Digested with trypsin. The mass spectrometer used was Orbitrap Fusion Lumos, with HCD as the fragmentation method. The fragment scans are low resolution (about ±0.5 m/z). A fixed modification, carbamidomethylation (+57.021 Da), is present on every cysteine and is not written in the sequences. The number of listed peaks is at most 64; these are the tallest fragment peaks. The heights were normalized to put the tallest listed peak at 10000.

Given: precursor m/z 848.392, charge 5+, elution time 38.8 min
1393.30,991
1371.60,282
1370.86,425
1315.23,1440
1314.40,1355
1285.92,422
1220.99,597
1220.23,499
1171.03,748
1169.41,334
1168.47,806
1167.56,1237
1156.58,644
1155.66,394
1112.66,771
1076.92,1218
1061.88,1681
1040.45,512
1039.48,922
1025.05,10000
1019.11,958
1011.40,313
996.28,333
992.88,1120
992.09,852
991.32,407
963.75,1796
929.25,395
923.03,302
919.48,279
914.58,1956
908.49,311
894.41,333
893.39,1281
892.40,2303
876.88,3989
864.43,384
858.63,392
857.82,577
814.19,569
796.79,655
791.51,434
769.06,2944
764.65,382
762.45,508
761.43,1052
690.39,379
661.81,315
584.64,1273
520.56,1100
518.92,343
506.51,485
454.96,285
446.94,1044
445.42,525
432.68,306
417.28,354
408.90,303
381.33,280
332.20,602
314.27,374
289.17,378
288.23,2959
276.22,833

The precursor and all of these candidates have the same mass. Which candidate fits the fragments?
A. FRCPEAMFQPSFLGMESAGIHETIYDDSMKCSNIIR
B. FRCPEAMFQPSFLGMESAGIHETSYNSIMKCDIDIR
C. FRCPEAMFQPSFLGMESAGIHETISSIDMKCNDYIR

Option B. Matched ions (b and y): 28 for A, 30 for B and 25 for C.

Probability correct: 99%
Marked peaks:
| m/z | ion |
|---|---|
| 276.22 | a2 |
| 288.23 | y2 |
| 381.33 | b6 2+ |
| 446.94 | b7 2+ |
| 520.56 | b8 2+ |
| 584.64 | b9 2+ |
| 690.39 | b5 |
| 761.43 | b6 |
| 762.45 | b6 13C |
| 791.51 | y6 |
| 864.43 | a7 |
| 876.88 | y23 3+ |
| 892.40 | b7 |
| 893.39 | b7 13C |
| 919.48 | y7 |
| 923.03 | y15 2+ |
| 1039.48 | b8 |
| 1040.45 | b8 13C |
| 1076.92 | y18 2+ |
| 1155.66 | y20 2+ |
| 1167.56 | b9 |
| 1168.47 | b9 13C |
| 1220.23 | y21 2+ |
| 1314.40 | y23 2+ |
| 1370.86 | y24 2+ |